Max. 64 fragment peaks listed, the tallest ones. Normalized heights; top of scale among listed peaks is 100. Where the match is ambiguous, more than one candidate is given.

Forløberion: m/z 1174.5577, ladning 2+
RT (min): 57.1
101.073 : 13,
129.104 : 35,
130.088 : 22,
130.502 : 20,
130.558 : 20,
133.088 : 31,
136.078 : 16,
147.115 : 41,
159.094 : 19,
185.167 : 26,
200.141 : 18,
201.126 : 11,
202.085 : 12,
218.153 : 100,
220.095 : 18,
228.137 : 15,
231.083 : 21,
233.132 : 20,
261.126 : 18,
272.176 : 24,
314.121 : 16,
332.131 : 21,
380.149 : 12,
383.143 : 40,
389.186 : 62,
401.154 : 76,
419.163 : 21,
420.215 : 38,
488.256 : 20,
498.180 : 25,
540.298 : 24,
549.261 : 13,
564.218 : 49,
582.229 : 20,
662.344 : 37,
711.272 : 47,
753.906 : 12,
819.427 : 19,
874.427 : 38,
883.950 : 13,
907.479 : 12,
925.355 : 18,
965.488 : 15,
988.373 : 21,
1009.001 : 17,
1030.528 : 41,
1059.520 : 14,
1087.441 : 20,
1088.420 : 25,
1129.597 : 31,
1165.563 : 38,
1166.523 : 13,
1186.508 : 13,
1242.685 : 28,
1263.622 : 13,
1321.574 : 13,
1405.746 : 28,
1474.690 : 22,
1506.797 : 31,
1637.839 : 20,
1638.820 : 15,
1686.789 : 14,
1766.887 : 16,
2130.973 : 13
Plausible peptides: {"[Formyl]-MATSYEMTYIVRPDLESDAK": "fairly high"}
Modifications: formylation on the N-terminus
Monoisotopic mass: 2347.0712 Da
Precursor error: +12.6 ppm
Cleavages seen: 16 of 19
Observed mass: 2347.101 Da
Labelled peaks:
147.115	y1
218.153	y2
420.215	y4
549.261	y5
662.344	y6
874.427	y8
1030.528	y9
1129.597	y10
1242.685	y11
1405.746	y12
1506.797	y13
753.906	y13²⁺
1637.839	y14
819.427	y14²⁺
1766.887	y15
883.950	y15²⁺
965.488	y16²⁺
1009.001	y17²⁺
1059.520	y18²⁺
231.083	b2
332.131	b3
419.163	b4
582.229	b5
711.272	b6
1474.690	b12
1686.789	b14
2130.973	b18
129.104	y1-H2O
130.088	y1-NH3
200.141	y2-H2O
201.126	y2-NH3
314.121	b3-H2O
401.154	b4-H2O
564.218	b5-H2O
925.355	b8-H2O
1088.420	b9-H2O
1165.563	prec-H2O²⁺
380.149	int. SYE
136.078	imm. Y

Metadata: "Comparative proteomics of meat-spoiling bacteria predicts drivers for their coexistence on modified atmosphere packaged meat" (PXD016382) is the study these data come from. Sample details: material: bacterial cells; medium: meat simulation medium; time: exponential growth phase. Enzymatic digestion was performed using trypsin. Instrument and fragmentation method: Q Exactive HF-X, HCD.